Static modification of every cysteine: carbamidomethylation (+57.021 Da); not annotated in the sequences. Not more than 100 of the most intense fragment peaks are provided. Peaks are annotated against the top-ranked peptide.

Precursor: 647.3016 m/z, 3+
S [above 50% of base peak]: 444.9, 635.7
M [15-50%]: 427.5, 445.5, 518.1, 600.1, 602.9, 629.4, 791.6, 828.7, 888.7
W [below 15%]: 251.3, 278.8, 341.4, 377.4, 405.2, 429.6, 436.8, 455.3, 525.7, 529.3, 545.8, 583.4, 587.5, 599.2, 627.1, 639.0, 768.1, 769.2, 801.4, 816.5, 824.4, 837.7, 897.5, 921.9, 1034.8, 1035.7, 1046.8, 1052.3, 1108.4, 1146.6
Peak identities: 444.9 -> y8++ | 837.7 -> y15++ | 1052.3 -> b9+ | 599.2 -> y5-H2O+ | 824.4 -> b15-H2O++ | 518.1 -> b4+ or y4+
First choice: EHHNGNFTDPSSVNEKK
Estimated confidence: 90%
Also possible: none
Calculated mass: 1938.8820 Da; Precursor error: +0.5 ppm; Intensity explained: 24%; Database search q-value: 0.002; Neutral mass: 1938.883 Da

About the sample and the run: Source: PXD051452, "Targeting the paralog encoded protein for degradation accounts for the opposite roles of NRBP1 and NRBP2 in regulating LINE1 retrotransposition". Source species: Homo sapiens. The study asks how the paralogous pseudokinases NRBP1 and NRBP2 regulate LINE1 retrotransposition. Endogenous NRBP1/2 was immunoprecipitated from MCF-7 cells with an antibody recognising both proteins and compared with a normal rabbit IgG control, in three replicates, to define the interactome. Experimental condition: strain: MCF-7; material: cells; extract: immunoprecipitate, in-gel trypsin digest. Enzyme used for proteolysis: trypsin. Fragments were measured at unit resolution, so match them within 0.5 m/z.